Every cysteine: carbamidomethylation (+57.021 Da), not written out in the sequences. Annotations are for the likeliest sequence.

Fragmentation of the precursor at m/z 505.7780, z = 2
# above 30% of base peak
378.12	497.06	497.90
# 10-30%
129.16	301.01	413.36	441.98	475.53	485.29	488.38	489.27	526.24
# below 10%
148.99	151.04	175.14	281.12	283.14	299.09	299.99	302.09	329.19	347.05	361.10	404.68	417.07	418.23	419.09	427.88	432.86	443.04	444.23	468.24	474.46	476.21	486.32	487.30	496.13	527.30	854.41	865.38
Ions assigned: y1 (175.14), b3 (283.14), y5²⁺ (301.01), y3 (329.19), y8²⁺ (413.36), y9²⁺ (441.98), y4-NH3 (468.24), y4 (485.29), y4 13C (486.32), precursor-H2O²⁺ (497.06), b6 (526.24), b6 13C (527.30), y9-NH3 (865.38)
Likeliest peptide: KGPAGDRGPR
Confidence: near certain
Formula: C41H71N17O13
Theoretical neutral mass: 1009.5417 Da
Source protein: Collagen alpha-2(I) chain (COL1A2, P08123)
Species: Homo sapiens
Order not shown by the fragments: A4-G5, G8-P9

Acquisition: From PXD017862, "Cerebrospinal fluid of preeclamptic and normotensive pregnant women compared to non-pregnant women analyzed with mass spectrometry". Sample source (organism): Homo sapiens. The enzyme used for digestion was trypsin. The mass spectrometer used was Orbitrap Fusion Lumos, with HCD as the fragmentation method. Fragment masses are of low resolution, good to about 0.5 m/z.